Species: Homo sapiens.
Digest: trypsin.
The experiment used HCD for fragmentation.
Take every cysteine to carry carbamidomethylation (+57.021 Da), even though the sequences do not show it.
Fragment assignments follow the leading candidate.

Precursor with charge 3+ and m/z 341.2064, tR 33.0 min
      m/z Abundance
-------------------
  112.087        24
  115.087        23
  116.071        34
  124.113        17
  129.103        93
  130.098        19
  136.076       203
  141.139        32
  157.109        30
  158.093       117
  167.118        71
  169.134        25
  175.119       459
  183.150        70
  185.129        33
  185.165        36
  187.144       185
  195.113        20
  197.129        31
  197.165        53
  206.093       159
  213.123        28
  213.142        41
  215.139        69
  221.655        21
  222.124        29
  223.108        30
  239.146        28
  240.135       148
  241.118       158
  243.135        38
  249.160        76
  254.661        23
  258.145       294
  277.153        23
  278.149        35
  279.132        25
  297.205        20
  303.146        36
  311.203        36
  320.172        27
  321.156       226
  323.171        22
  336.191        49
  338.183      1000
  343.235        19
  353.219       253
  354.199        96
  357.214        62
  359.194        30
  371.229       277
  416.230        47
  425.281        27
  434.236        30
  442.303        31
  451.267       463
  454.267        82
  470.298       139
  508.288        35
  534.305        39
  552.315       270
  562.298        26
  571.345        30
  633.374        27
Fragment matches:
  175.119 y1
  338.183 y2
  451.267 y3
  552.315 y4
  258.145 b2
  371.229 b3
  470.298 b4
  571.345 b5
  157.109 y1-H2O
  158.093 y1-NH3
  320.172 y2-H2O
  321.156 y2-NH3
  434.236 y3-NH3
  534.305 y4-H2O
  633.374 y5-H2O
  240.135 b2-H2O
  241.118 b2-NH3
  353.219 b3-H2O
  354.199 b3-NH3
  343.235 a3
  442.303 a4
  187.144 int TL-CO
  197.129 int TL-H2O
  215.139 int TL
  243.135 int EL
  249.160 int LY-CO
  277.153 int LY
  112.087 immonium R-NH3
  136.076 immonium Y
Interpretation: KELVTLYR (almost certain, 99%)
Mods: none
Chemical formula: C47H80N12O13
Mass error: +0.6 ppm
Explained intensity: 77%